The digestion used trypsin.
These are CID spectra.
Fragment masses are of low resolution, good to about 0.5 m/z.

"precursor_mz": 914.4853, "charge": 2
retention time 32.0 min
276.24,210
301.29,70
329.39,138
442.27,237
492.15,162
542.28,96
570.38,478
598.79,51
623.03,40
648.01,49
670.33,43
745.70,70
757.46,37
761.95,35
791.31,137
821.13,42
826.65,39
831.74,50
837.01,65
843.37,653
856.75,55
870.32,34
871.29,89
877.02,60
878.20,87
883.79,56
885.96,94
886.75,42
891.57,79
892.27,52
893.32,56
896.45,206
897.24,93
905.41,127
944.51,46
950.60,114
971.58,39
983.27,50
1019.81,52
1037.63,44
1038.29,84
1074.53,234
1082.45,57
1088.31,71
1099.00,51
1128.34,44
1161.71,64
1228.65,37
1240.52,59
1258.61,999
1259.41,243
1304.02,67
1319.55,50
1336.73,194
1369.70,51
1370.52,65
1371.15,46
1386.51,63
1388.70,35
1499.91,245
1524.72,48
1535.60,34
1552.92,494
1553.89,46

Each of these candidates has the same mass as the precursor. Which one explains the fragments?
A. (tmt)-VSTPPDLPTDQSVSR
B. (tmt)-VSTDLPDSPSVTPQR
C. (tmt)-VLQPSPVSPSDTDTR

Answer: C ((tmt)-VLQPSPVSPSDTDTR).

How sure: 99%
Peak labels: 1258.61 y12, 1552.92 b13, 570.38 b3, 1499.91 y14, 1259.41 y12 M+1, 442.27 b2, 1074.53 y10, 276.24 y2, 1336.73 b11, 492.15 y4, 329.39 b1, 791.31 y7, 905.41 prec-18^2+, 950.60 b7, 542.28 a3, 878.20 y8, 301.29 a1, 1161.71 y11, 1240.52 y12-18, 1019.81 b8-18, 1369.70 y13-17, 1553.89 b13 M+1, 1037.63 b8